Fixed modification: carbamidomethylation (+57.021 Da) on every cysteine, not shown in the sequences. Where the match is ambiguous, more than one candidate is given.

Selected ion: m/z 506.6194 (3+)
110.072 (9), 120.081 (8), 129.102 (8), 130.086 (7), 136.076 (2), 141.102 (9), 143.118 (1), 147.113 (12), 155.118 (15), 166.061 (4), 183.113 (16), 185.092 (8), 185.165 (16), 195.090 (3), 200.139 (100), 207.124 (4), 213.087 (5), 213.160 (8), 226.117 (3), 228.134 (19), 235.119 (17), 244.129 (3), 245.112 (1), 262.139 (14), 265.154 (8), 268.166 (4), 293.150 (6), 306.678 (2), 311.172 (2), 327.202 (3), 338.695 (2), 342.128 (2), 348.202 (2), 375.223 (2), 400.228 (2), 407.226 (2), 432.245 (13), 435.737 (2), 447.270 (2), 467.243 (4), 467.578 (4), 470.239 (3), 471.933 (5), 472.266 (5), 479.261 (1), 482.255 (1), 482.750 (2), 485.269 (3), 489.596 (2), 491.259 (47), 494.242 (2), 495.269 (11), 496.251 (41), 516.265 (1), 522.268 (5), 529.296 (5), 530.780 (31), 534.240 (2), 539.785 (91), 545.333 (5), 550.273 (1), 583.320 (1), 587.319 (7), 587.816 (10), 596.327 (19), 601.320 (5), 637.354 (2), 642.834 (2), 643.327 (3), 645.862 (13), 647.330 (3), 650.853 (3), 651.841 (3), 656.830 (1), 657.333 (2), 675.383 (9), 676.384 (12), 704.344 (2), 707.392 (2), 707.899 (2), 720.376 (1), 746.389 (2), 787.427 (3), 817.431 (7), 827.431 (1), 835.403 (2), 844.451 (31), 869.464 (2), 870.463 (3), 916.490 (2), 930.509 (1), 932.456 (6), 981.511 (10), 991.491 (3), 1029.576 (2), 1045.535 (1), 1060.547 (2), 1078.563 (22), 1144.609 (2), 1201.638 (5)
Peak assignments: 147.113 = y1; 262.139 = y2; 375.223 = y3; 432.245 = y4; 545.333 = y5; 787.427 = y7; 844.451 = y8; 981.511 = y9; 491.259 = y9^2; 1078.563 = y10; 539.785 = y10^2; 596.327 = y11^2; 645.862 = y12^2; 228.134 = b2; 327.202 = b3; 129.102 = y1-18; 130.086 = y1-17; 244.129 = y2-18; 245.112 = y2-17; 827.431 = y8-17; 482.255 = y9-18^2; 482.750 = y9-17^2; 1060.547 = y10-18; 530.780 = y10-18^2; 587.319 = y11-18^2; 587.816 = y11-17^2; 637.354 = y12-17^2; 200.139 = a2; 185.165 = int. IV-28; 207.124 = int. PH-28; 213.160 = int. IV; 235.119 = int. PH; 348.202 = int. LPH; 447.270 = int. VLPH; 534.240 = int. PHGNQ; 647.330 = int. PHGNQL; 110.072 = imm. H
Best match: NIVLPHGNQLGIDK
Estimated probability: 0.99
Runners-up: -
Modified residues: none | Error: +0.1 ppm | Bond coverage: 11 of 13 | Precursor neutral mass: 1516.836 Da | Residues whose order the peaks leave open: N1-I2, N8-Q9

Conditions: The biological material was derived from Homo sapiens. Fragmentation method: HCD.